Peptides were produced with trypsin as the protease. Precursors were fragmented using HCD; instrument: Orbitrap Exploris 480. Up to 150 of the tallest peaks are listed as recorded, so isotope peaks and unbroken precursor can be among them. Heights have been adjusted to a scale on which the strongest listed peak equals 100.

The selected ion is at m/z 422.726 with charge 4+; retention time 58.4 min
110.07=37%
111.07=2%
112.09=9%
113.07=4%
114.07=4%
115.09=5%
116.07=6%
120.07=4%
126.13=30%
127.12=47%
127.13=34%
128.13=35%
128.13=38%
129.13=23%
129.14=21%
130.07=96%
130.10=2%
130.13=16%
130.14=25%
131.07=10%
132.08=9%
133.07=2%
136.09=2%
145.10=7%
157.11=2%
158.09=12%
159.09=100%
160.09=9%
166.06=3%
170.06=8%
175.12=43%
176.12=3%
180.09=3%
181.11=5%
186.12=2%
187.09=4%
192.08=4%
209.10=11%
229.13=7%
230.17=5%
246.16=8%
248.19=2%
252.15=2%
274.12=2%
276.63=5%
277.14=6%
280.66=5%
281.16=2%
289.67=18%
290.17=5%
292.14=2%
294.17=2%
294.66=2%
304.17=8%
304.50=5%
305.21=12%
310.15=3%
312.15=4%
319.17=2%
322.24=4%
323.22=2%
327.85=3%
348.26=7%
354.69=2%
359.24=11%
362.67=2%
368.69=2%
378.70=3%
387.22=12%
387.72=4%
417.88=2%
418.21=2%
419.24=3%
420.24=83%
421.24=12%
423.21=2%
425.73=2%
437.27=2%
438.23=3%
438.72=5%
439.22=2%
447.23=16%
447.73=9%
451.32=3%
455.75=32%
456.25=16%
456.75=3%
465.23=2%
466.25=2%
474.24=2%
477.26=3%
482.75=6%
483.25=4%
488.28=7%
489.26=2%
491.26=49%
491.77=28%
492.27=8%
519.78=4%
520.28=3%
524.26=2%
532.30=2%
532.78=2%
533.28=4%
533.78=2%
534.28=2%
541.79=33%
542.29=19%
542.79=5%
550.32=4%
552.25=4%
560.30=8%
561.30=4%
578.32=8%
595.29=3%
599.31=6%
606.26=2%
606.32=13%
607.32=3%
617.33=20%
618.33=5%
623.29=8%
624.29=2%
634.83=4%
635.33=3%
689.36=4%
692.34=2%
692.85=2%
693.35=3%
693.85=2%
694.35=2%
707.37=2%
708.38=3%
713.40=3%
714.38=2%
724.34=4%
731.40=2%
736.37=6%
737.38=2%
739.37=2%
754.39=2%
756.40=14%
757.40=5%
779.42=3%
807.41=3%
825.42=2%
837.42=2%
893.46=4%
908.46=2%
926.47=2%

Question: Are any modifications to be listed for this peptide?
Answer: Yes: a TMTpro tag on the N-terminus.

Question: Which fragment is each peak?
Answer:
y1	175.12
y2	246.16
y3	359.24
y4	488.28
y5	617.33
y6²⁺	387.22
y7²⁺	455.75
y7³⁺	304.17
y8²⁺	491.26
y8³⁺	327.85
y9²⁺	541.79
y10²⁺	634.83
b1	420.24
b2	606.32
b3	707.37
y1-H2O	157.11
y1-NH3	158.09
y2-NH3	229.13
y5-H2O	599.31
y6-NH3	756.40
y6-NH3²⁺	378.70
y7-NH3	893.46
y7-NH3²⁺	447.23
y8-NH3²⁺	482.75
y9-H2O²⁺	532.78
y9-NH3²⁺	533.28
b3-H2O	689.36
a2	578.32
int(AH-CO)	181.11
int(AH)	209.10
int(TAH-H2O)	292.14
int(HR)	294.17
int(TAH)	310.15
int(HRE)	423.21
int(TAHR)	466.25
int(HREE)	552.25
imm(H)	110.07
imm(R-NH3)	112.09
imm(W)	159.09
tag ion	305.21
tag reporter	126.13
tag reporter	127.12
tag reporter	127.13
tag reporter	128.13
tag reporter	128.13
tag reporter	129.13
tag reporter	129.14
tag reporter	130.13
tag reporter	130.14
imm(H) iso1	111.07
imm(W) iso1	160.09
y1 iso1	176.12
y7³⁺ iso1	304.50
y6²⁺ iso1	387.72
b1 iso1	421.24
y7-NH3²⁺ iso1	447.73
y7²⁺ iso1	456.25
y7²⁺ iso2	456.75
y8-NH3²⁺ iso1	483.25
y8²⁺ iso1	491.77
y8²⁺ iso2	492.27
y9-NH3²⁺ iso1	533.78
y9-NH3²⁺ iso2	534.28
y9²⁺ iso1	542.29
y9²⁺ iso2	542.79
b2 iso1	607.32
y5 iso1	618.33
y10²⁺ iso1	635.33
y6-NH3 iso1	757.40

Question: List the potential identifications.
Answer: [TMTpro]-DWTAHREEIAR
Confidence: almost certain

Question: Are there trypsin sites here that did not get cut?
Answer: Yes: after R6 (1 in all).